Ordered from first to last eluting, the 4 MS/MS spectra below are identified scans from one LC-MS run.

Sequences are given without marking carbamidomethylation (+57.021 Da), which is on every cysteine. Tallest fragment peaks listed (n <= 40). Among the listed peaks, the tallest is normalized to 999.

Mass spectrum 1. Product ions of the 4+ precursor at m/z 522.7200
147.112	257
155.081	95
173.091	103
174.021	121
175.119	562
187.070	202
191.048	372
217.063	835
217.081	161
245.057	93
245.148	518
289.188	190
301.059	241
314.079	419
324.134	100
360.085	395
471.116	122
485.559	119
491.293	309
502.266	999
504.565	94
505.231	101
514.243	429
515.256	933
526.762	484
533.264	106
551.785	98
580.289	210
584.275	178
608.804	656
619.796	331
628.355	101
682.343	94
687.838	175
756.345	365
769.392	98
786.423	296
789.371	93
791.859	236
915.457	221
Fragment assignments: 175.119 y1 | 491.293 y4 | 628.355 y5 | 786.423 y7 | 915.457 y8 | 526.762 y9++ | 584.275 y10++ | 619.796 y11++ | 485.559 y13+++ | 756.345 y14++ | 504.565 y14+++ | 791.859 y15++ | 191.048 b1 | 769.392 y7-NH3
Proposed peptides:
* (+43.01)-M(+15.99)ADEAGSEADHEGTHSTKR | highly likely, 90%

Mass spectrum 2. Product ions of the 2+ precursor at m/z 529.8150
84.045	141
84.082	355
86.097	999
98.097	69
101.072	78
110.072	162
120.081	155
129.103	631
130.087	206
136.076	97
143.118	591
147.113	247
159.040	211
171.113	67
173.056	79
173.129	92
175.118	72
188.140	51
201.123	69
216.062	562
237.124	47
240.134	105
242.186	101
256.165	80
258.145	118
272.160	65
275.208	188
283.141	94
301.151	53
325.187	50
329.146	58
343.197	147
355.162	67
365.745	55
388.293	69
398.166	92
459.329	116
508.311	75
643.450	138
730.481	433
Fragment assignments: 147.113 y1 | 275.208 y2 | 388.293 y3 | 459.329 y4 | 643.450 y6 | 730.481 y7 | 365.745 y7++ | 159.040 b1 | 216.062 b2 | 329.146 b3 | 129.103 y1-H2O | 130.087 y1-NH3 | 398.166 b4-H2O | 301.151 a3 | 143.118 internal GL-CO | 171.113 internal GL | 173.129 internal LS-CO | 201.123 internal LS | 240.134 internal GLS-H2O | 242.186 internal LK | 256.165 internal LAA | 258.145 internal GLS | 272.160 internal SLA | 343.197 internal SLAA | 84.082 imm(K-NH3) | 86.097 imm(L/I)
Proposed peptides:
* (+43.01)-N(+0.98)GLSLAALKK | almost certain, 99%

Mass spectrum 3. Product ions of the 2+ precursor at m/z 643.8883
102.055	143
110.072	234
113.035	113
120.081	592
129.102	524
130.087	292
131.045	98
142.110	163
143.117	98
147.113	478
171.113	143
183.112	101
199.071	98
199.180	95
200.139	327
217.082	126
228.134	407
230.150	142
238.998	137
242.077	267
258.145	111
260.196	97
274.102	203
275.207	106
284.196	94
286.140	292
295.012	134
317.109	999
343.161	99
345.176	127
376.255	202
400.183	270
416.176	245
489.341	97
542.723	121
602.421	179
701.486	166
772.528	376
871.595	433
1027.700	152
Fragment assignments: 147.113 y1 | 275.207 y2 | 376.255 y3 | 489.341 y4 | 602.421 y5 | 701.486 y6 | 772.528 y7 | 871.595 y8 | 131.045 b1 | 317.109 b3 | 416.176 b4 | 129.102 y1-H2O | 130.087 y1-NH3 | 242.077 b2-H2O | 143.117 internal VA-CO | 171.113 internal VA | 230.150 internal TK | 284.196 internal AVL | 286.140 internal EGV | 102.055 imm(E)
Proposed peptides:
* (+43.01)-SEGVVAVLLTKK | almost certain, 99%

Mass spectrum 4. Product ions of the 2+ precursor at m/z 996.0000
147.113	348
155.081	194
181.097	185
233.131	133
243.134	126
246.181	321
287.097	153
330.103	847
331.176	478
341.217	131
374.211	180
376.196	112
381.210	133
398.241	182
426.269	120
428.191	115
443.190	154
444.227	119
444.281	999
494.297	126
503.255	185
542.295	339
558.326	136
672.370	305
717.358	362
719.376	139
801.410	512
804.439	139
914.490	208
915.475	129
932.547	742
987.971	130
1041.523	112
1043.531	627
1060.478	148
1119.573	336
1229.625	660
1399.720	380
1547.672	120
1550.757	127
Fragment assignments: 147.113 y1 | 246.181 y2 | 444.281 y4 | 558.326 y5 | 672.370 y6 | 801.410 y7 | 914.490 y8 | 1043.531 y9 | 1229.625 y10 | 1399.720 y12 | 376.196 b3 | 426.269 y4-H2O | 1060.478 b9-NH3 | 243.134 internal EI | 542.295 internal LWEI
Proposed peptides:
* (+43.01)-KGFSEGLWEIENNPTVK | almost certain, 99%

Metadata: Species of origin: Homo sapiens. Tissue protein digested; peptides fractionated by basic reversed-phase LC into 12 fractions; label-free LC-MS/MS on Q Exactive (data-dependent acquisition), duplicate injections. The sample: material: lung tissue; clinical group: adjacent non-tumor lung; method: label-free LC-MS/MS, Q Exactive, basic reversed-phase fractionation; fraction: bRPLC fraction 06. Proteolysis was carried out with trypsin. The spectra were recorded with HCD fragmentation.